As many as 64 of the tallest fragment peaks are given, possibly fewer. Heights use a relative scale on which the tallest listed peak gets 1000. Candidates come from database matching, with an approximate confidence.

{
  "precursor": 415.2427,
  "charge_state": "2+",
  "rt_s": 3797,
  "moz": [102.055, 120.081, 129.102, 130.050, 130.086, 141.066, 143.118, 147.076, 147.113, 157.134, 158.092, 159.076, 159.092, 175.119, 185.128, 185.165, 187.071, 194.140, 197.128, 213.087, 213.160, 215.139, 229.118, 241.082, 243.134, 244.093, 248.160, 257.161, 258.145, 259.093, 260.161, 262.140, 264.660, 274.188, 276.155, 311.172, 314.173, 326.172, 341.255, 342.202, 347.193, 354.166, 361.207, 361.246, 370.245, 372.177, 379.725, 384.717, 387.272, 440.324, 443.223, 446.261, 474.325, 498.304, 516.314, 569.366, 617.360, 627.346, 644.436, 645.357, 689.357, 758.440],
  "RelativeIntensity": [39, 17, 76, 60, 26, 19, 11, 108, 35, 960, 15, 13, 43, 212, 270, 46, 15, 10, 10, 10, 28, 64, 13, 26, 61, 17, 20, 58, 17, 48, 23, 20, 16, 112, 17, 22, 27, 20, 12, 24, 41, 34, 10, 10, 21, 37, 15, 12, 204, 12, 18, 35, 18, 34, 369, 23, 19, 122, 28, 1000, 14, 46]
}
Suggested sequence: ALEEIVR
Reliability: very strong, 99%
Could also be: none
Modified residues: none
Chemical formula: C36H64N10O12
Theoretical neutral mass: 828.4705 Da
Backbone bonds with an ion: 6 of 6
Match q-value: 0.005
Protein: Uronate isomerase (uxaC, A0A3E2VL55)
Position in protein: 446-452
Protein's organism: Enterocloster citroniae
Observed mass: 828.471 Da
Residues the ladder does not order: none
Explained peaks:
- y1, 175.119
- y2, 274.188
- y3, 387.272
- y4, 516.314
- y5, 645.357
- y6, 758.440
- y6++, 379.725
- b2, 185.128
- b3, 314.173
- y1-NH3, 158.092
- y2-NH3, 257.161
- y3-NH3, 370.245
- y4-H2O, 498.304
- y5-H2O, 627.346
- a2, 157.134
- IV-CO internal, 185.165
- IV internal, 213.160
- LE-CO internal, 215.139
- EE-H2O internal, 241.082
- LE internal, 243.134
- EE internal, 259.093
- EIV internal, 342.202
- LEE-H2O internal, 354.166
- LEE internal, 372.177
- Imm-E, 102.055

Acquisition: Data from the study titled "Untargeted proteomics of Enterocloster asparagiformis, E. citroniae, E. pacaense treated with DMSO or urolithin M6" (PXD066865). Conditions of this sample: material: cell lysate; treatment: vehicle (DMSO); time: 4 h. Cleavage enzyme: trypsin. Analysis was carried out on Orbitrap Fusion.